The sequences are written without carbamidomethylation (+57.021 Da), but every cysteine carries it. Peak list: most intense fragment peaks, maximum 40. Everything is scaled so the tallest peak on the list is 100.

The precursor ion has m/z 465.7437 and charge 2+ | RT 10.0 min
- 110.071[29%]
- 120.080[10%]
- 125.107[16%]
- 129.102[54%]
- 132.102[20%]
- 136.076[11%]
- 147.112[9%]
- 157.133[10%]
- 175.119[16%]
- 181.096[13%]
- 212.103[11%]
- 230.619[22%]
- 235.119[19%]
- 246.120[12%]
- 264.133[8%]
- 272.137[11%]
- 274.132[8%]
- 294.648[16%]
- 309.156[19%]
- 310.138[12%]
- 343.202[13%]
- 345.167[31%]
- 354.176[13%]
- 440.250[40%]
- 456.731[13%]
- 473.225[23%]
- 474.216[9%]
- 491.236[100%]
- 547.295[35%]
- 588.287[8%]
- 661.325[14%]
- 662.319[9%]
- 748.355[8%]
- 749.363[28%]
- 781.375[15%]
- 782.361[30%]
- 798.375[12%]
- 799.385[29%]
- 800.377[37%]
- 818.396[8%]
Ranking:
#1 HPQQPPNI (prob. 98%)
Explained intensity: 53%
Bonds covered: 4 of 7
Protein: Vitamin K-dependent protein C (proca, A0A8D3D1Q5)
Residues: 436-443
Species: Scophthalmus maximus
Observed mass: 929.473 Da
Assigned peaks: 132.102 y1, 343.202 y3, 440.250 y4, 235.119 b2, 491.236 b4, 246.120 b4^2+, 588.287 b5, 294.648 b5^2+, 799.385 b7, 345.167 b3-H2O, 473.225 b4-H2O, 781.375 b7-H2O, 782.361 b7-NH3, 212.103 internal-PN, 309.156 internal-PPN, 354.176 internal-PQQ, 110.071 Imm-H

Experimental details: Derived from Scophthalmus maximus. Sample details: material: liver lipid droplets; time: 48 hours post-injection; treatment: PBS injection (control). For digestion, trypsin was used. Data were collected with HCD fragmentation on Q Exactive HF.